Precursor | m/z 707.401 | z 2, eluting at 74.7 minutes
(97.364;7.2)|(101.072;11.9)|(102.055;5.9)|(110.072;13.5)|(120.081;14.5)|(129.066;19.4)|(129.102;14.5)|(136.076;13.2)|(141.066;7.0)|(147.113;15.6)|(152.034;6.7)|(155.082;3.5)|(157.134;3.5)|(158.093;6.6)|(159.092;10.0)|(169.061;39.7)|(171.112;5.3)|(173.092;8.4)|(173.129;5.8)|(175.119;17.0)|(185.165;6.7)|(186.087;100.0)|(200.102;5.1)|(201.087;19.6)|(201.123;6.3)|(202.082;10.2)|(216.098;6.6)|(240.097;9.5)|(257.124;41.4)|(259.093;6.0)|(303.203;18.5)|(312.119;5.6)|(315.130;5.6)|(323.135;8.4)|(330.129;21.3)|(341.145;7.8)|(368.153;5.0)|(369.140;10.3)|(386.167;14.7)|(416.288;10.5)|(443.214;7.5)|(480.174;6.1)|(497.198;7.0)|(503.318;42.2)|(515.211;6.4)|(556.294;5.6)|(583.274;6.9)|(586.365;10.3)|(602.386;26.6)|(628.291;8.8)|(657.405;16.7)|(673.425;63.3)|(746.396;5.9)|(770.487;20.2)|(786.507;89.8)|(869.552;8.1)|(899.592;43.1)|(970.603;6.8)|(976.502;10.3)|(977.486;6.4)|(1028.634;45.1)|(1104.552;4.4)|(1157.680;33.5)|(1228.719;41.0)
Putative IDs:
#1 GQAEEIIAVSIGVK, 99%
Mods: none | Calculated mass: 1412.7875 Da | Share of listed intensity explained: 75% | Backbone bonds with an ion: 11 of 13 | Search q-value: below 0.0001 | Organism: Paracoccus denitrificans | Order taken from the database: G1-Q2, G12-V13
Explained peaks: 101.072 = imm Q; 102.055 = imm E; 129.102 = y1-H2O; 147.113 = y1; 158.093 = a2; 169.061 = b2-NH3; 171.112 = AV internal; 173.092 = AE-CO internal; 173.129 = SI-CO internal; 186.087 = b2; 200.102 = QA internal; 201.087 = AE internal; 201.123 = SI internal; 240.097 = b3-NH3; 257.124 = b3; 259.093 = EE internal; 303.203 = y3; 312.119 = AEE-H2O internal; 330.129 = AEE internal; 368.153 = b4-H2O; 369.140 = b4-NH3; 386.167 = b4; 416.288 = y4; 443.214 = AEEI internal; 497.198 = b5-H2O; 503.318 = y5; 515.211 = b5; 602.386 = y6; 628.291 = b6; 673.425 = y7; 786.507 = y8; 899.592 = y9; 1028.634 = y10; 1157.680 = y11; 1228.719 = y12

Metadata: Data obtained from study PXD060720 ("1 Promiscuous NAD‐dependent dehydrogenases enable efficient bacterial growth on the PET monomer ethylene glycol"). The sample was sourced from Paracoccus denitrificans SD1. Experimental condition: material: cells. Digestion of the proteins employed trypsin. Note that the data were acquired on Orbitrap Exploris 480 with HCD fragmentation.